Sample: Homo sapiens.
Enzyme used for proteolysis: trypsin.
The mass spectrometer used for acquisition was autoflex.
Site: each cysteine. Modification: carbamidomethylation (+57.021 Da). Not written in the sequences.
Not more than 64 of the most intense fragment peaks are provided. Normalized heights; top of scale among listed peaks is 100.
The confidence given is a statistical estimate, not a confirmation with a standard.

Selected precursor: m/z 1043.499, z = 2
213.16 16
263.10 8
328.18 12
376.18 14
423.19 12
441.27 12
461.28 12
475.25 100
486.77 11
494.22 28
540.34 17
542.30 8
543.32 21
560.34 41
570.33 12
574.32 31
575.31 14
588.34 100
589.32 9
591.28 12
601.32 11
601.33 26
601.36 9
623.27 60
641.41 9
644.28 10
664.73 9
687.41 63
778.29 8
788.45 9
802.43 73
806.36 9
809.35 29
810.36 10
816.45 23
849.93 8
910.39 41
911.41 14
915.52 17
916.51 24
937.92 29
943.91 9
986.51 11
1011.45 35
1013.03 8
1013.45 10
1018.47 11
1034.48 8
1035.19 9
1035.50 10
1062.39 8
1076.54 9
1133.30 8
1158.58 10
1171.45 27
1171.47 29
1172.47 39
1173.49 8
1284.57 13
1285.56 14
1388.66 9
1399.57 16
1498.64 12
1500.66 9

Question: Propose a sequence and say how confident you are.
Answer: VIFDIVDLCTTWEAM[Oxidation]EK, confident

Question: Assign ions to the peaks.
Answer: b2 = 213.16 | FD internal = 263.10 | DIV internal = 328.18 | IFD internal = 376.18 | y3 = 423.19 | IVDL internal = 441.27 | b4 = 475.25 | y4 = 494.22 | a5 = 560.34 | b5-H2O = 570.33 | b5 = 588.34 | y5 = 623.27 | b6 = 687.41 | b7 = 802.43 | y13++ = 806.36 | y6 = 809.35 | y7 = 910.39 | b8 = 915.52 | y8 = 1011.45 | precursor-H2O++ = 1034.48 | b10-H2O = 1158.58 | y9 = 1171.47 | y9 iso1 = 1172.47 | y10 = 1284.57 | y10 iso1 = 1285.56 | y11 = 1399.57 | y12 = 1498.64